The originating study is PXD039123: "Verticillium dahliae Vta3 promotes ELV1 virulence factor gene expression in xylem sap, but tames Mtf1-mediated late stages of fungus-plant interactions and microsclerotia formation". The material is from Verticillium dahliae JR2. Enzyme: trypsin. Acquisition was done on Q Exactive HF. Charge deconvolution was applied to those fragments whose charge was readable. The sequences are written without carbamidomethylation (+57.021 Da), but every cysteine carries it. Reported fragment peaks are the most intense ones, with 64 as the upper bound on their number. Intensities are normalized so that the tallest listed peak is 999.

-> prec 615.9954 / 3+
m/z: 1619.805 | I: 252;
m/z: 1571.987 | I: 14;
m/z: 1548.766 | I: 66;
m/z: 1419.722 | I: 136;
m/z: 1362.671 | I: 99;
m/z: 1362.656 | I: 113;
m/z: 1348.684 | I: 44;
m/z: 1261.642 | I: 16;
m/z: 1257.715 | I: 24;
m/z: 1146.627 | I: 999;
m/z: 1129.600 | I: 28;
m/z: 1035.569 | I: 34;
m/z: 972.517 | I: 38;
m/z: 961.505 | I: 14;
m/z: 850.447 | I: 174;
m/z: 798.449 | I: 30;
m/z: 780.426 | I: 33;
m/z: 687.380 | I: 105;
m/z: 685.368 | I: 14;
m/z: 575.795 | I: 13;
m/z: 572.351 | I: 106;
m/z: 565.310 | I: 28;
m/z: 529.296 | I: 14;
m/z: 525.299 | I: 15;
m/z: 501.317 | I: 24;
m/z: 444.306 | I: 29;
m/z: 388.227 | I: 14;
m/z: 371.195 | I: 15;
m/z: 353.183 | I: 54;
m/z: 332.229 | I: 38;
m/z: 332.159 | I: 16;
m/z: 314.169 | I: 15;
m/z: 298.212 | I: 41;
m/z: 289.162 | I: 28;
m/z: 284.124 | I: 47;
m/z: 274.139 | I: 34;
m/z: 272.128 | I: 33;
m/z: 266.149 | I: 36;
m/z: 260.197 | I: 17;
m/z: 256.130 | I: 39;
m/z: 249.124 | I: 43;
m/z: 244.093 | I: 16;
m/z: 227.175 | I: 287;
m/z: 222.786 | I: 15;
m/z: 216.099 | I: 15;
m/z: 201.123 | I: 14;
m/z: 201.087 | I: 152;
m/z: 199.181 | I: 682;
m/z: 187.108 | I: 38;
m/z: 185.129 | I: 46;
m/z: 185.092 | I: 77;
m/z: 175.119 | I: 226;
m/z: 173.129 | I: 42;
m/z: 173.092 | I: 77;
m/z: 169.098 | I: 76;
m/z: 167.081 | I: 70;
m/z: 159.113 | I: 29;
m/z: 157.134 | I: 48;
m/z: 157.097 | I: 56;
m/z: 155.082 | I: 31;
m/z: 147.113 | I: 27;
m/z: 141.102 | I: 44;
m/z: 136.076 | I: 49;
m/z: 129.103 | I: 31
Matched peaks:
mz,ion
175.119,y1
444.306,y3
1146.627,y9
1261.642,y10
1348.684,y11
1419.722,y12
1548.766,y13
1619.805,y14
227.175,b2
298.212,b3
685.368,y5-17
798.449,y6-17
961.505,y7-17
1129.600,y9-17
565.310,y9-17^2
199.181,a2
141.102,internal PA-28
157.134,internal LA-28
169.098,internal PA
173.092,internal AE-28
185.129,internal LA
201.087,internal AE
284.124,internal DPA
314.169,internal LAE
332.159,internal PAY
136.076,immonium Y
Candidates, best first: {"LLAEASDPAYLEEIRR": 0.99}
PTMs: none | Elemental formula: C81H132N22O27 | Calculated mass: 1844.9632 Da | Backbone bonds with an ion: 8 of 15 | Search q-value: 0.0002 | Precursor neutral mass: 1844.964 Da | Stretches of unproven order: P8-E13, I14-R15